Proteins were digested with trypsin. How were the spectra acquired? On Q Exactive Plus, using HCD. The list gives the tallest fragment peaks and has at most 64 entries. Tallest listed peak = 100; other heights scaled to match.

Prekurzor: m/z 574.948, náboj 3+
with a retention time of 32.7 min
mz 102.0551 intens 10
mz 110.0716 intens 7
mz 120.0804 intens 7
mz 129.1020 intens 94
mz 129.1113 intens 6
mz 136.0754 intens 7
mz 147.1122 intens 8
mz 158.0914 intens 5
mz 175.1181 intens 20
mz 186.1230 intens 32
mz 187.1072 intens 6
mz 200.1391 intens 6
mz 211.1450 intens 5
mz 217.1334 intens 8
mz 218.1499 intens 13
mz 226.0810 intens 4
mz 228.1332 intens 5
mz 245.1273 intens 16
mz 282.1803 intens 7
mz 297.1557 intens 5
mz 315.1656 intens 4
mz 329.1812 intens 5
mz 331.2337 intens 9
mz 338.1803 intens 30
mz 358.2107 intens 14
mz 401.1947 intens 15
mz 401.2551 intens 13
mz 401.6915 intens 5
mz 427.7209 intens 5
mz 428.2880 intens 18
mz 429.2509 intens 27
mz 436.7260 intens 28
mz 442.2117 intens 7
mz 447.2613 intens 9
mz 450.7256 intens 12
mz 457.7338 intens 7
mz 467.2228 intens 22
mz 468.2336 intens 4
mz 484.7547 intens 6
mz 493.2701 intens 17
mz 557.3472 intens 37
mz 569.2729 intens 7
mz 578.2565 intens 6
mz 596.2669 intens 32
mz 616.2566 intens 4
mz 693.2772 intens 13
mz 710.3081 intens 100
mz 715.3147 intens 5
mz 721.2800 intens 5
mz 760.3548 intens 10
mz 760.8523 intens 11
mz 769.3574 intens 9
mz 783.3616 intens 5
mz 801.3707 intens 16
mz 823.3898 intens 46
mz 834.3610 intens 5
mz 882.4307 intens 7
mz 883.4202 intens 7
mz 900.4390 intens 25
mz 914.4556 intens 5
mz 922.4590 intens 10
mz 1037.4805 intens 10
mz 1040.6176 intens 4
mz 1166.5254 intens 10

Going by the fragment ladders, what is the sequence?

Taking the precursor at m/z 574.948 with its charge of 3+, we get a neutral mass of 1721.822 Da.

y series, read from the C-terminus, beginning at water plus a proton (19.018):
y1 175.1181: +156.1003 = R
y2 338.1803: +163.0622 = Y
y3 467.2228: +129.0425 = E
y4 596.2669: +129.0441 = E
y5 710.3081: +114.0412 = N
y6 823.3898: +113.0817 = L/I
y7 922.4590: +99.0692 = V
y8 1037.4805: +115.0215 = D
y9 1166.5254: +129.0449 = E
Last y -> MH+ (whole peptide): 556.30 = a gap, left open

Reading from the N-terminal end, the b series starts at a proton (1.007):
b2 186.1230: +185.1157 = a gap consistent with G + K
b3 315.1656: +129.0426 = E
b? 801.3707: +486.2051 = a gap, left open
b? 900.4390: +99.0683 = V

Joining the ladders at b 315.1656 and y 1166.5254: 242.15 = a gap consistent with E + L/I, or K + N

Combined: [185.1157]E[242.15]EDVLNEEYR. These steps give only the mass of each gap. L = Leu or Ile.

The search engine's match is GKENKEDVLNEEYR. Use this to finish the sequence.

Gap 185.1157 -> GK (185.116)
Gap 242.15 -> NK (242.138)
Its calculated mass is 1721.822 Da, and the precursor gives 1721.822.

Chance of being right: 0.99
Assigned peaks: 102.0551 imm(E); 129.1113 imm(R); 136.0754 imm(Y); 158.0914 y1-NH3; 175.1181 y1; 186.1230 b2; 200.1391 internal LN-CO; 228.1332 internal LN; 297.1557 b3-H2O; 315.1656 b3; 338.1803 y2; 442.2117 b8-NH3^2; 450.7256 b8^2; 467.2228 y3; 569.2729 precursor-NH3^3; 578.2565 y4-H2O; 596.2669 y4; 693.2772 y5-NH3; 710.3081 y5; 760.3548 y12-H2O^2; 760.8523 y12-H2O^2 iso1; 769.3574 y12^2; 783.3616 b7-H2O; 801.3707 b7; 823.3898 y6; 882.4307 b8-H2O; 883.4202 b8-NH3; 900.4390 b8; 922.4590 y7; 1037.4805 y8; 1166.5254 y9